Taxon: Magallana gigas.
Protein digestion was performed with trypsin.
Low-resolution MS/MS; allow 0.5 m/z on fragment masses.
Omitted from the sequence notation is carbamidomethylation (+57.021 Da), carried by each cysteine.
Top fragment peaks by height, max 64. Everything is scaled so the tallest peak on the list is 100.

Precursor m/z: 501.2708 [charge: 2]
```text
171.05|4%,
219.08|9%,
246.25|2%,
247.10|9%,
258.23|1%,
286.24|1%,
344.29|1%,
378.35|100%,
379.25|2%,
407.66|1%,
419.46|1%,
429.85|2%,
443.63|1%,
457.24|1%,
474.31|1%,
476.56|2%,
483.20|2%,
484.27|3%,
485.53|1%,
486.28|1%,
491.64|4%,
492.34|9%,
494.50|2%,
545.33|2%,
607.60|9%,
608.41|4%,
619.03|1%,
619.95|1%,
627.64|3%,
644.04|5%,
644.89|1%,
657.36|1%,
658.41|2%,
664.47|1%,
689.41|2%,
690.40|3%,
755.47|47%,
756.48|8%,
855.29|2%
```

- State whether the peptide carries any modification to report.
  Nope.

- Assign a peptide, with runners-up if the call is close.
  {"DMPIADLVK": "firm, 99%"}

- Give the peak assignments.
  a2 = 219.08 | b2 = 247.10 | y7^2 = 378.35 | parent-H2O^2 = 492.34 | y6 = 658.41 | y7 = 755.47

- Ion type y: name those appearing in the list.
  y6 and y7.

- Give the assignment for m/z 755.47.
  m/z 755.47 is identified as y7, representing the last 7 residues (PIADLVK), charge 1+.

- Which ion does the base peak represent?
  The peak at m/z 378.35 belongs to y7^2, i.e. the last 7 residues (PIADLVK), charge 2+.